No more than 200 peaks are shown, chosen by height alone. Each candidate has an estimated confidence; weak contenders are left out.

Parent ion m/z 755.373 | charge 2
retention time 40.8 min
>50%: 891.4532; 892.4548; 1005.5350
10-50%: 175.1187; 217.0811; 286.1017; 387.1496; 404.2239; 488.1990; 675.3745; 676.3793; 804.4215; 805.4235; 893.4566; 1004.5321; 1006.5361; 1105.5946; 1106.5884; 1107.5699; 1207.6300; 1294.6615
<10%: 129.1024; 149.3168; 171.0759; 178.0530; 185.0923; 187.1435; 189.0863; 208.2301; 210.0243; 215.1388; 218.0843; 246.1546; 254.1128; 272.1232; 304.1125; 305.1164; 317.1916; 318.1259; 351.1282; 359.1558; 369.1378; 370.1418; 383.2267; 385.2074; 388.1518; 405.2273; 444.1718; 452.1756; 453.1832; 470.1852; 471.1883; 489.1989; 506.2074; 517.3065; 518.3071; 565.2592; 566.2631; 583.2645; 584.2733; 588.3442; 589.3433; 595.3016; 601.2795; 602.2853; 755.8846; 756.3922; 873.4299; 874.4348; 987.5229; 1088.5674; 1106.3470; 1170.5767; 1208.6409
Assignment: TDSTTLSESAISAAR (confidence 0.99)
Share of listed intensity explained: 40%
Cleavages seen: 12 of 14
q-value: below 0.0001
From protein: DNA topoisomerase 1 (topA, A0A9R0P769)
Location: 345-359
Taxon: Amycolatopsis mediterranei
Residues the ladder does not order: T1-D2
Peak assignments: {"175.1187": "y1", "246.1546": "y2", "317.1916": "y3", "404.2239": "y4", "517.3065": "y5", "588.3442": "y6", "675.3745": "y7", "804.4215": "y8", "891.4532": "y9", "1004.5321": "y10", "217.0811": "b2", "304.1125": "b3", "506.2074": "b5", "595.3016": "y12-NH3^2", "286.1017": "b3-H2O", "387.1496": "b4-H2O", "488.1990": "b5-H2O", "601.2795": "b6-H2O", "189.0863": "a2", "187.1435": "int TL-CO", "215.1388": "int TL", "218.0843": "b2 isotope", "305.1164": "b3 isotope", "388.1518": "b4-H2O isotope", "405.2273": "y4 isotope", "489.1989": "b5-H2O isotope", "602.2853": "b6-H2O isotope"}

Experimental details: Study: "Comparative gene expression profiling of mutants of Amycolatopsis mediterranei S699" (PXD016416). Taxonomy: Amycolatopsis mediterranei S699. Sample conditions: material: cells. Proteolysis was carried out with trypsin. Tandem mass spectra were obtained on Q Exactive.